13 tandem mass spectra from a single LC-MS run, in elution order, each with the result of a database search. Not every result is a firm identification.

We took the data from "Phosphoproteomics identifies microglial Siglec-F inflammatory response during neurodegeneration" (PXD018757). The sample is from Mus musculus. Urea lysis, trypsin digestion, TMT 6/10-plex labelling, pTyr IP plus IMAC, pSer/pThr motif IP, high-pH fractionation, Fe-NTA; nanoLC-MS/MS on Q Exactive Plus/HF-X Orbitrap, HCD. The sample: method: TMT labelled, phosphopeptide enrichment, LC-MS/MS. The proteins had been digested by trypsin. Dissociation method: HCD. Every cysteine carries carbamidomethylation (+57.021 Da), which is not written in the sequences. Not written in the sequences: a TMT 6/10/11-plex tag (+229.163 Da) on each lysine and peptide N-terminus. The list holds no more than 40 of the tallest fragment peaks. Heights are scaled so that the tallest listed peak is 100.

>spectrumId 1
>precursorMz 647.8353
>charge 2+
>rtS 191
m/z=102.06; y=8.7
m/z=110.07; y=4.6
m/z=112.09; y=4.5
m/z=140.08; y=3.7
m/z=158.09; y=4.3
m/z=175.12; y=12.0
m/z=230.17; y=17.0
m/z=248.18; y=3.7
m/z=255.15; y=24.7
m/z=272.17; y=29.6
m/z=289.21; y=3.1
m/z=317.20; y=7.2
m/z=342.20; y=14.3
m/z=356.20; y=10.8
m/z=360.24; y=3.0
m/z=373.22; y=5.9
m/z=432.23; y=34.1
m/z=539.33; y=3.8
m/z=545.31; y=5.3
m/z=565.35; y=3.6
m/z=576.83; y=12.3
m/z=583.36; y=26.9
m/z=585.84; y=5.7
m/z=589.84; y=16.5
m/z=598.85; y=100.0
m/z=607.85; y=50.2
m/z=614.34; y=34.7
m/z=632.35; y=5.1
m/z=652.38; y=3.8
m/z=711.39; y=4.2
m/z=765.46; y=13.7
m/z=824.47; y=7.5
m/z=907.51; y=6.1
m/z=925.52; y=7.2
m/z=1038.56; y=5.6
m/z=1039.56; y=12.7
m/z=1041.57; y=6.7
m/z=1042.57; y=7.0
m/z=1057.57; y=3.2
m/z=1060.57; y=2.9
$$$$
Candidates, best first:
#1 SDIS[+79.9663]PLTPR (confidence 99%)
Modified residues: phosphorylation on S4 | Monoisotopic mass: 1293.6533 Da | Bond coverage: 7 of 8 | Precursor neutral mass: 1293.656 Da
Marked peaks: 112.09 = Imm-R-NH3, 158.09 = y1-NH3, 175.12 = y1, 230.17 = intact tag, 255.15 = y2-NH3, 272.17 = y2, 289.21 = a1, 317.20 = b1, 356.20 = y3-NH3, 373.22 = y3, 432.23 = b2, 545.31 = b3, 565.35 = y5-H2O, 583.36 = y5, 598.85 = prec-H3PO4 2+, 614.34 = b4-H3PO4, 652.38 = y6-H3PO4, 711.39 = b5-H3PO4, 765.46 = y7-H3PO4, 824.47 = b6-H3PO4, 925.52 = b7-H3PO4

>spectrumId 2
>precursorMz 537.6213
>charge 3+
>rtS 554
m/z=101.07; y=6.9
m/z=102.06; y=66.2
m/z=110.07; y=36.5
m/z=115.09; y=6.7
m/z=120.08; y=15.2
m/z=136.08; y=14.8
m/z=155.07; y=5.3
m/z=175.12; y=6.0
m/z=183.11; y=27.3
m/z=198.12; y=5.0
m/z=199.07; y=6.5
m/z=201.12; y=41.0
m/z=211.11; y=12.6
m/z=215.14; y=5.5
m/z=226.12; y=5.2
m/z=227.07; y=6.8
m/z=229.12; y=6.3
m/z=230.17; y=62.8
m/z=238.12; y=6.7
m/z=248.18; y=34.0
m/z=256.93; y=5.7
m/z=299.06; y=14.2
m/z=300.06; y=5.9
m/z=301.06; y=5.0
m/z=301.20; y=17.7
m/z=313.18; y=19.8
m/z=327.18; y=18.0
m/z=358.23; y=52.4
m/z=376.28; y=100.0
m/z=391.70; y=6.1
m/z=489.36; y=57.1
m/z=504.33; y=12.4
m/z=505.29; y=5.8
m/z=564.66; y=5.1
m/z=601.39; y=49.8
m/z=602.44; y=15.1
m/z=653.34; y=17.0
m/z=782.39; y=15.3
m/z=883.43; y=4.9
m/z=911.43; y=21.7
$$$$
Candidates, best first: no reliable match
Precursor neutral mass: 1609.842 Da

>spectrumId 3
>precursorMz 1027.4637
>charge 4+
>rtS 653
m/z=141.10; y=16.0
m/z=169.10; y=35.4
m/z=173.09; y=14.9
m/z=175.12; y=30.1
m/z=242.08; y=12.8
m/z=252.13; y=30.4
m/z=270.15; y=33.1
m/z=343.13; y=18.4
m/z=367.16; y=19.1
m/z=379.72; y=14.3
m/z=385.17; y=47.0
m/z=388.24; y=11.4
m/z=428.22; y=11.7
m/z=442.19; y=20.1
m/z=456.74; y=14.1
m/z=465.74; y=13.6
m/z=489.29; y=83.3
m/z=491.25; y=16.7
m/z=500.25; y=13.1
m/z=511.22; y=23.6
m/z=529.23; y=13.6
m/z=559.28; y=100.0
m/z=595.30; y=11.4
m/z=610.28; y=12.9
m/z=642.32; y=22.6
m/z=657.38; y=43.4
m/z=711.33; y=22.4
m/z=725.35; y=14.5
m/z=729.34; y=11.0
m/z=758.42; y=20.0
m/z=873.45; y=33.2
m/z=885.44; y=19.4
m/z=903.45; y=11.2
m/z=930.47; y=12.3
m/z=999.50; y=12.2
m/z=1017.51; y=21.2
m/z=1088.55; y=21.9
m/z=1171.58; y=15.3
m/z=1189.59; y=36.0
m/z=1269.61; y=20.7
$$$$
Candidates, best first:
#1 SATPATDGSATPATDGSVTPATDGSIT[+79.9663]PATDGSVT[+79.9663]PATDR (confidence 30%)
#2 SATPATDGSATPATDGSVT[+79.9663]PATDGSITPATDGSVT[+79.9663]PATDR (confidence 25%)
#3 SATPATDGSATPATDGS[+79.9663]VTPATDGSITPATDGSVT[+79.9663]PATDR (confidence 10%)
#4 SATPATDGSATPATDGSVTPATDGS[+79.9663]ITPATDGSVT[+79.9663]PATDR (confidence 5%)
#5 something unlisted (confidence 30%)
Precursor neutral mass: 4105.826 Da
Marked peaks (first sequence): 141.10 = internal PA-CO, 169.10 = internal PA, 173.09 = internal AT, 175.12 = y1, 252.13 = internal ATP-H2O, 270.15 = internal ATP, 385.17 = internal PATD, 388.24 = b2, 442.19 = internal PATDG, 489.29 = b3, 529.23 = internal PATDGS, 559.28 = y5, 642.32 = y6-H3PO4, 657.38 = b5, 758.42 = b6, 873.45 = b7, 885.44 = y9-H3PO4, 930.47 = b8, 999.50 = b9-H2O, 1017.51 = b9, 1088.55 = b10, 1171.58 = b11-H2O, 1189.59 = b11, 1269.61 = y13-H3PO4

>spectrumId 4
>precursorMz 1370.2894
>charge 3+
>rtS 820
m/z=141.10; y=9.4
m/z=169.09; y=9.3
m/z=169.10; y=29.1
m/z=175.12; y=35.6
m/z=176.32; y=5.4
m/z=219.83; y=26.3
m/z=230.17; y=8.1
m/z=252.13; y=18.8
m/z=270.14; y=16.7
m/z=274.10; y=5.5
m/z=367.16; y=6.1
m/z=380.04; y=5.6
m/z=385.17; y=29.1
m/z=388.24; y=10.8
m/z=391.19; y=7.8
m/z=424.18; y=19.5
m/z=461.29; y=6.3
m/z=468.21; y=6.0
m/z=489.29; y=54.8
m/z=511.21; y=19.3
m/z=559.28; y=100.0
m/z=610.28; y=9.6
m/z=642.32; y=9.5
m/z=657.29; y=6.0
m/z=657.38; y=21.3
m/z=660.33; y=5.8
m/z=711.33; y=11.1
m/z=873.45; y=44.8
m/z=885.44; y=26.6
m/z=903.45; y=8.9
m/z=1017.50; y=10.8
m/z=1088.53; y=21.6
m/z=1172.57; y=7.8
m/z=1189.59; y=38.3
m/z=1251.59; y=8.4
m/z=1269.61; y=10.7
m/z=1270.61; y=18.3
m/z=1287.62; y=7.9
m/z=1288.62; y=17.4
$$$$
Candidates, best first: not identified
Precursor neutral mass: 4107.846 Da

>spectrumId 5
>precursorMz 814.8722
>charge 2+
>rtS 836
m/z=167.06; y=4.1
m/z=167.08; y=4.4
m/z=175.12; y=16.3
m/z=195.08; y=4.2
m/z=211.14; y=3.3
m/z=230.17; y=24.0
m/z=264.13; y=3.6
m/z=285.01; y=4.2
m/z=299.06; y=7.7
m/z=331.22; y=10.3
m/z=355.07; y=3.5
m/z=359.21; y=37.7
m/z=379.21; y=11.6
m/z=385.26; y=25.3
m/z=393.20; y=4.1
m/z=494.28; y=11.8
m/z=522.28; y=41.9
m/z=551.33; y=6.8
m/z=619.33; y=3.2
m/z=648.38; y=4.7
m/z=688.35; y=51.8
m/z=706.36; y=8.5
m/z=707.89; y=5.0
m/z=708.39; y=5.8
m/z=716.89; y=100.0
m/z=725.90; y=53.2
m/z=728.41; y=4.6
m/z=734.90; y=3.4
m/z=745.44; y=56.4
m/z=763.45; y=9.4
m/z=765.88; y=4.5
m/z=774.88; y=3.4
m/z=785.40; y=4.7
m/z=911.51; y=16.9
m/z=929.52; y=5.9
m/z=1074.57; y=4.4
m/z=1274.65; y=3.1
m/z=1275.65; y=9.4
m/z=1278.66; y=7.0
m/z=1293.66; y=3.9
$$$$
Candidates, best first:
#1 EYPS[+79.9663]PPPS[+79.9663]PLR (confidence 99%)
Modified residues: phosphorylation on S4 and phosphorylation on S8 | Monoisotopic mass: 1627.7251 Da | Bond coverage: 5 of 10 | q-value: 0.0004 | Precursor neutral mass: 1627.730 Da
Marked peaks: 175.12 = y1, 211.14 = internal PL, 230.17 = intact tag, 331.22 = a1, 359.21 = b1, 385.26 = y3, 494.28 = a2, 522.28 = b2, 551.33 = y5-H3PO4, 619.33 = b3, 648.38 = y6-H3PO4, 688.35 = b4-H3PO4, 745.44 = y7-H3PO4, 765.88 = prec-H3PO4 2+, 785.40 = b5-H3PO4

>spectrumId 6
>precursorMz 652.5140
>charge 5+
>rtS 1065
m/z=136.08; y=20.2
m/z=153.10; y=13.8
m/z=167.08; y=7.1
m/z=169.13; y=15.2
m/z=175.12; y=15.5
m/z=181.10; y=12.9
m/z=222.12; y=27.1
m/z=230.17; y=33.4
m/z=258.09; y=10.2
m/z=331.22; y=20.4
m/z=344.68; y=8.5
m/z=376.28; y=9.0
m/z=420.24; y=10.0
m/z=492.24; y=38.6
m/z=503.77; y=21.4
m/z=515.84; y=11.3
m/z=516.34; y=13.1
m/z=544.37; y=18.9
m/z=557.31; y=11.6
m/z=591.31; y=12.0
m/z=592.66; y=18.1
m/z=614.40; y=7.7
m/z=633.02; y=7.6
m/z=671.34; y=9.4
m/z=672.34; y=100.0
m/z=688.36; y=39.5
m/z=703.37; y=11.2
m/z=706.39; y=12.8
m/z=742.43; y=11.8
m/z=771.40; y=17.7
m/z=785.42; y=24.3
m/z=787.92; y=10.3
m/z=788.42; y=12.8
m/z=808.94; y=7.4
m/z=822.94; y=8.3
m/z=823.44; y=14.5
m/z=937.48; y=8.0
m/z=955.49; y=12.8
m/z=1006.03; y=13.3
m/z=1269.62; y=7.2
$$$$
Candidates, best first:
#1 TPEDIST[+79.9663]PPEGTKPCLQT[+79.9663]PVTSER (confidence 70%)
#2 TPEDIS[+79.9663]TPPEGTKPCLQT[+79.9663]PVTSER (confidence 25%)
Precursor neutral mass: 3257.534 Da
Marked peaks (first sequence): 175.12 = y1, 230.17 = intact tag, 258.09 = internal PC, 331.22 = b1, 344.68 = y6 2+, 492.24 = y4, 516.34 = internal GTK, 557.31 = b3, 591.31 = y5, 672.34 = b4, 688.36 = y6, 742.43 = internal PEGTK, 771.40 = y7-H3PO4, 785.42 = b5, 955.49 = b7-H3PO4, 1006.03 = y16-H3PO4 2+, 1269.62 = y11-H3PO4

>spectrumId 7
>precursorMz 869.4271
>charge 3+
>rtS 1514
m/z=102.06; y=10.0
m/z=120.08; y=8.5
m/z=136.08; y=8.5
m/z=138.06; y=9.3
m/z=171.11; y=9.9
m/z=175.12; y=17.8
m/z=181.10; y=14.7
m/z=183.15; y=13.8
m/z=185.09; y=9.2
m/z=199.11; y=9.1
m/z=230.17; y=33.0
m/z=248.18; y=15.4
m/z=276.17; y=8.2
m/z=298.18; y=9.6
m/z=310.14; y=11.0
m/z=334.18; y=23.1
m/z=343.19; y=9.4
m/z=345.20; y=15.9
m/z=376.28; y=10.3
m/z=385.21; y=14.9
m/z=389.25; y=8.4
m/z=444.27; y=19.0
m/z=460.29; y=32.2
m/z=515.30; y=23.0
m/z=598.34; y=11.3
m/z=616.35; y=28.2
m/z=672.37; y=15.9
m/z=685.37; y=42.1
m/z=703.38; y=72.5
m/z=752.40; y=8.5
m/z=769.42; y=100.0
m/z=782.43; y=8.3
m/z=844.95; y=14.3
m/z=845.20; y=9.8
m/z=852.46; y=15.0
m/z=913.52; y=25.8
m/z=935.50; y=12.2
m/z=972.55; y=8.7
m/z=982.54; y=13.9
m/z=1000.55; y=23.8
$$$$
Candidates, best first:
#1 DVATSPISPTENNTT[+79.9663]PPDALTR (confidence 90%)
Modified residues: phosphorylation on T15 | Monoisotopic mass: 2605.2475 Da | Bond coverage: 13 of 21 | Precursor neutral mass: 2605.259 Da
Marked peaks: 102.06 = Imm-E, 171.11 = internal VA, 175.12 = y1, 181.10 = internal PT-H2O, 185.09 = internal SP, 199.11 = internal PT, 230.17 = intact tag, 276.17 = y2, 298.18 = internal SPI, 310.14 = internal PPD, 345.20 = b1, 385.21 = y7 2+, 389.25 = y3, 444.27 = b2, 460.29 = y4, 515.30 = b3, 598.34 = b4-H2O, 616.35 = b4, 672.37 = y6, 685.37 = b5-H2O, 703.38 = b5, 752.40 = y7-NH3, 769.42 = y7, 782.43 = b6-H2O, 852.46 = y8-H3PO4, 913.52 = b7, 982.54 = b8-H2O, 1000.55 = b8

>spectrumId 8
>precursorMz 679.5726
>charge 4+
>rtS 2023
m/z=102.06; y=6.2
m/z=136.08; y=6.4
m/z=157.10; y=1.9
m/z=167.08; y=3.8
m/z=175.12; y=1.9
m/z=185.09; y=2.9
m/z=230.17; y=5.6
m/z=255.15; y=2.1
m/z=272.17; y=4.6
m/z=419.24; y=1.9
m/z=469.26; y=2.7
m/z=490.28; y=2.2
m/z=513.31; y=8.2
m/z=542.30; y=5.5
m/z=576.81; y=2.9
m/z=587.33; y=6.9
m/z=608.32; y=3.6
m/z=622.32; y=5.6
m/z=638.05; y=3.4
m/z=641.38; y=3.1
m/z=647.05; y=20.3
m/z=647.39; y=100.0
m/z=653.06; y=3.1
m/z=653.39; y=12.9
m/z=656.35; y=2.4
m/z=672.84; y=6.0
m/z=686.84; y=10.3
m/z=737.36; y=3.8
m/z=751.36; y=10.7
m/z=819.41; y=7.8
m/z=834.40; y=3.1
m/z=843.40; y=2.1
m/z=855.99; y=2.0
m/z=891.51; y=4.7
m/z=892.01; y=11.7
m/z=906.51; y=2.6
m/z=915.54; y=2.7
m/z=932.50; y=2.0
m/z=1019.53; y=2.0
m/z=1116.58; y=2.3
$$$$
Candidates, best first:
#1 ERPQLTECEEPSIYS[+79.9663]PAFPR (confidence 99%)
Modified residues: phosphorylation on S15 | Monoisotopic mass: 2714.2614 Da | Bond coverage: 10 of 19 | Precursor neutral mass: 2714.261 Da
Marked peaks: 102.06 = Imm-E, 136.08 = Imm-Y, 175.12 = y1, 230.17 = intact tag, 255.15 = y2-NH3, 272.17 = y2, 419.24 = y3, 490.28 = y4, 542.30 = b7 2+, 587.33 = y5, 622.32 = b8 2+, 656.35 = y6-H3PO4, 686.84 = b9 2+, 751.36 = b10 2+, 819.41 = y7-H3PO4, 834.40 = b12-H2O 2+, 843.40 = b12 2+, 932.50 = y8-H3PO4, 1019.53 = y9-H3PO4, 1116.58 = y10-H3PO4

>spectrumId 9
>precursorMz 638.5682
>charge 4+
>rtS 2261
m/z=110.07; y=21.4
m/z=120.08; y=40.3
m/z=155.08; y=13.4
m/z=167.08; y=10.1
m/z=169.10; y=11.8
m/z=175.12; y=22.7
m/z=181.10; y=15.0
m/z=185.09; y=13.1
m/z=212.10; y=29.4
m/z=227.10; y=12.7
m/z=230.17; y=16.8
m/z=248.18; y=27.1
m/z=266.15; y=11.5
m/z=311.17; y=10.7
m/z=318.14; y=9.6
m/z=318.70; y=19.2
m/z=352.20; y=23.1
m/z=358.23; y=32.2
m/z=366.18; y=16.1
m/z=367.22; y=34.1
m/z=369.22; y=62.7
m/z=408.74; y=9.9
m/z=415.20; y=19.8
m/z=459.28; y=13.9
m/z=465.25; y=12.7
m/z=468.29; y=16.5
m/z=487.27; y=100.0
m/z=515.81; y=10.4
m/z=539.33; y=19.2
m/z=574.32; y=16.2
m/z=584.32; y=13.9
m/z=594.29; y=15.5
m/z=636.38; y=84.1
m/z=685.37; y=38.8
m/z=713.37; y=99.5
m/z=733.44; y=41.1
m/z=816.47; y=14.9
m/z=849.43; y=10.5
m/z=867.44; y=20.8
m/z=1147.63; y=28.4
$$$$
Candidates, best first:
#1 QEPEPGPNVEPSFT[+79.9663]PPAVPPR (confidence 99%)
Modified residues: phosphorylation on T14 | Monoisotopic mass: 2550.2359 Da | Bond coverage: 11 of 20 | Precursor neutral mass: 2550.244 Da
Marked peaks: 120.08 = Imm-F, 155.08 = internal PG, 167.08 = internal PS-H2O, 169.10 = internal PA, 175.12 = y1, 185.09 = internal PS, 212.10 = internal PN, 227.10 = internal EP, 230.17 = intact tag, 266.15 = internal PPA, 311.17 = internal PNV, 318.70 = y6 2+, 352.20 = y3-NH3, 358.23 = b1, 366.18 = internal PGPN, 367.22 = y7 2+, 369.22 = y3, 408.74 = y8-H3PO4 2+, 459.28 = a2, 465.25 = internal PGPNV, 468.29 = y4, 487.27 = b2, 539.33 = y5, 574.32 = y11-H3PO4 2+, 584.32 = b3, 594.29 = internal PGPNVE, 636.38 = y6, 685.37 = a4, 713.37 = b4, 733.44 = y7, 816.47 = y8-H3PO4, 849.43 = b6-H2O, 867.44 = b6, 1147.63 = y11-H3PO4

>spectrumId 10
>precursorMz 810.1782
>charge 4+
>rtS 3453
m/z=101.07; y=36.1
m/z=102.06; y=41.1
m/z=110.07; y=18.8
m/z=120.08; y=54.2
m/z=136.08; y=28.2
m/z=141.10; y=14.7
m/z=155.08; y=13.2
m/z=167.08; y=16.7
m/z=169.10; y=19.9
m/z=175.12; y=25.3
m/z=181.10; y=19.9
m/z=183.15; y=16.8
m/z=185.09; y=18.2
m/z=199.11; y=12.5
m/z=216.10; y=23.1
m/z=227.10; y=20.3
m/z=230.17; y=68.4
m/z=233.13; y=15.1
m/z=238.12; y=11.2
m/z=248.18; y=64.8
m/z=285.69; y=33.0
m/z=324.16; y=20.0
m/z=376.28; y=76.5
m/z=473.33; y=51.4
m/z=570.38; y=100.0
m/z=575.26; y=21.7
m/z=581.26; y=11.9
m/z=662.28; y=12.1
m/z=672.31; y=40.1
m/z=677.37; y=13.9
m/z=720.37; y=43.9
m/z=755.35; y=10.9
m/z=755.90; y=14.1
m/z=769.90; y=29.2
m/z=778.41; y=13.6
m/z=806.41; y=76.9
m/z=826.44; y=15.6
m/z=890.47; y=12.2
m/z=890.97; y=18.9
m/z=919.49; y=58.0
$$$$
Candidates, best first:
#1 ASSTTELPPEY[+79.9663]LTSPLSQQSQLPPK (confidence 50%)
#2 ASSTTELPPEYLTS[+79.9663]PLSQQSQLPPK (confidence 15%)
#3 ASSTTELPPEYLTSPLSQQS[+79.9663]QLPPK (confidence 15%)
#4 something unlisted (confidence 20%)
Precursor neutral mass: 3236.684 Da
Marked peaks (first sequence): 101.07 = Imm-Q, 102.06 = Imm-E, 136.08 = Imm-Y, 230.17 = intact tag, 285.69 = y3 2+, 324.16 = internal PPE, 376.28 = y1, 473.33 = y2, 570.38 = y3, 677.37 = b5, 778.41 = a6, 806.41 = b6, 919.49 = b7

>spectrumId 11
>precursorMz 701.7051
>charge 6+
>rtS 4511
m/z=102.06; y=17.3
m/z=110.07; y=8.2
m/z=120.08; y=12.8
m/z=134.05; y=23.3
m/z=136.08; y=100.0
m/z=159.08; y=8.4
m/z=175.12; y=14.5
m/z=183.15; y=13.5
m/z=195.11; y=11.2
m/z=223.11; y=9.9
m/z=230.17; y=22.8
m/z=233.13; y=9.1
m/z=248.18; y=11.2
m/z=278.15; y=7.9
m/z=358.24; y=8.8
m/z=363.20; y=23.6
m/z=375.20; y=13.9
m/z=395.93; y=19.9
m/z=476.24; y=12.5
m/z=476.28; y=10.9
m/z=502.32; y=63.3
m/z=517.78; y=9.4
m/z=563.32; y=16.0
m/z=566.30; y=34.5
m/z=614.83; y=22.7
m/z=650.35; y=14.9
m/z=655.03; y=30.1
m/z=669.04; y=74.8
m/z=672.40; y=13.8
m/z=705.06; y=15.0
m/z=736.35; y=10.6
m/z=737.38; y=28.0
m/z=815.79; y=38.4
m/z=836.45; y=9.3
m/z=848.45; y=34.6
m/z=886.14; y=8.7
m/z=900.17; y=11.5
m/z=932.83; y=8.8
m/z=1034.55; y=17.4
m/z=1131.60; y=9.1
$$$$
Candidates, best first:
#1 ISKFS[+79.9663]PIEEAKDVESDLASYPPPTVSSSLTSR (confidence 75%)
#2 IS[+79.9663]KFSPIEEAKDVESDLASYPPPTVSSSLTSR (confidence 10%)
Precursor neutral mass: 4204.187 Da
Marked peaks (first sequence): 102.06 = Imm-E, 120.08 = Imm-F, 136.08 = Imm-Y, 159.08 = internal AS, 175.12 = y1, 195.11 = internal PP, 230.17 = intact tag, 363.20 = y3, 476.28 = y4, 502.32 = b5-H3PO4 2+, 517.78 = y10 2+, 563.32 = y5, 566.30 = y11 2+, 614.83 = y12 2+, 650.35 = y6, 705.06 = b12 3+, 737.38 = y7, 836.45 = y8, 848.45 = b16 3+, 886.14 = b17 3+, 1034.55 = y10, 1131.60 = y11

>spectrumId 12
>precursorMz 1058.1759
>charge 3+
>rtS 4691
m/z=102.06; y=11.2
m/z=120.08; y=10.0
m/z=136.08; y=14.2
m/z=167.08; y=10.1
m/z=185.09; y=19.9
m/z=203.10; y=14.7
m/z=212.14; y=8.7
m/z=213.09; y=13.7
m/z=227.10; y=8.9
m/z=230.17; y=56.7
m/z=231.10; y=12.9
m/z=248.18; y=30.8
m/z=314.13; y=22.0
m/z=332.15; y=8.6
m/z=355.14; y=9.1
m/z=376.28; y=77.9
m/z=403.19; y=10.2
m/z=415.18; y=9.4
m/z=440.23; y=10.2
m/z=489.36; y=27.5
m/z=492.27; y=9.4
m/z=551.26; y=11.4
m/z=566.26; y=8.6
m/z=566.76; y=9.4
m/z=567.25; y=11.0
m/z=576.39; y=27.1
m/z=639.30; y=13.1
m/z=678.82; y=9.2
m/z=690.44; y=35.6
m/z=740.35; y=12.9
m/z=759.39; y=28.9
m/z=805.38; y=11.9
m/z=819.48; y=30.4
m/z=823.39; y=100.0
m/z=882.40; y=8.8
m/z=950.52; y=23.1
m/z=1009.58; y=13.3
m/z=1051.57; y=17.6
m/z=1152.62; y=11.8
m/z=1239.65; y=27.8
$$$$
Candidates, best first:
#1 DFM[+15.9949]TT[+79.9663]PPCITTETISTTMENSLK (confidence 90%)
Modified residues: oxidation on M3 and phosphorylation on T5 | Monoisotopic mass: 3171.4833 Da | Bond coverage: 12 of 22 | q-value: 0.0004 | Precursor neutral mass: 3171.506 Da
Marked peaks: 102.06 = Imm-E, 120.08 = Imm-F, 185.09 = internal TT-H2O, 203.10 = internal TT, 213.09 = internal TE-H2O, 230.17 = intact tag, 231.10 = internal TE, 314.13 = internal TTE-H2O, 332.15 = internal TTE, 355.14 = internal PPC, 376.28 = y1, 489.36 = y2, 492.27 = b2, 576.39 = y3, 639.30 = b3, 690.44 = y4, 740.35 = b4, 819.48 = y5, 823.39 = b5-H3PO4, 950.52 = y6, 1051.57 = y7, 1152.62 = y8, 1239.65 = y9

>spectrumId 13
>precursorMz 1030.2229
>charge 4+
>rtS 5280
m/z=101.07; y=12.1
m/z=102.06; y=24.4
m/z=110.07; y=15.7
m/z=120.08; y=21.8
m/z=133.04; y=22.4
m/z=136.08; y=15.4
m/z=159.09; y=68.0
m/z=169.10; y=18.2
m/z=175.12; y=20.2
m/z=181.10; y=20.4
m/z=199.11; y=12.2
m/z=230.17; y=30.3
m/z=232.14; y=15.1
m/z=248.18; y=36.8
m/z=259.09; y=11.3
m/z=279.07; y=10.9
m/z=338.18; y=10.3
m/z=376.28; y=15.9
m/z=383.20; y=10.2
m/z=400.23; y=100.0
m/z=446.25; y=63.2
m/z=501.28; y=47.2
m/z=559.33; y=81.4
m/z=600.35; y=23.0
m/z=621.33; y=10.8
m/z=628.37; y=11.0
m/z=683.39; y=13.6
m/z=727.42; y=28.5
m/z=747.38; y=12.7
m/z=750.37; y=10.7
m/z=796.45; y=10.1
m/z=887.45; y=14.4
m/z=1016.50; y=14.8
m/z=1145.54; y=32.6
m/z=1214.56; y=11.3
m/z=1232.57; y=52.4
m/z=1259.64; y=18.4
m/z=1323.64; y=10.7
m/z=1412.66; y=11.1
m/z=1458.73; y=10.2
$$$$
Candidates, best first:
#1 TDIPACEESPT[+79.9663]PTLEEVCAWAQSFDNLM[+15.9949]VTPAGR (confidence 75%)
#2 TDIPACEESPTPT[+79.9663]LEEVCAWAQSFDNLM[+15.9949]VTPAGR (confidence 10%)
#3 something unlisted (confidence 15%)
Precursor neutral mass: 4116.862 Da
Marked peaks (first sequence): 101.07 = Imm-Q, 102.06 = Imm-E, 120.08 = Imm-F, 133.04 = Imm-C(cam), 159.09 = Imm-W, 169.10 = internal PA, 175.12 = y1, 181.10 = internal PT-H2O, 199.11 = internal PT, 230.17 = intact tag, 232.14 = y2, 259.09 = internal EE, 279.07 = internal PT[+79.9663], 383.20 = y4-NH3, 400.23 = y4, 446.25 = b2, 501.28 = y5, 559.33 = b3, 600.35 = y6, 683.39 = y7-CH4SO, 727.42 = b5, 747.38 = y7, 887.45 = b6, 1016.50 = b7, 1145.54 = b8, 1214.56 = b9-H2O, 1232.57 = b9, 1259.64 = y12-CH4SO, 1323.64 = y12, 1412.66 = b11-H3PO4, 1458.73 = y14-CH4SO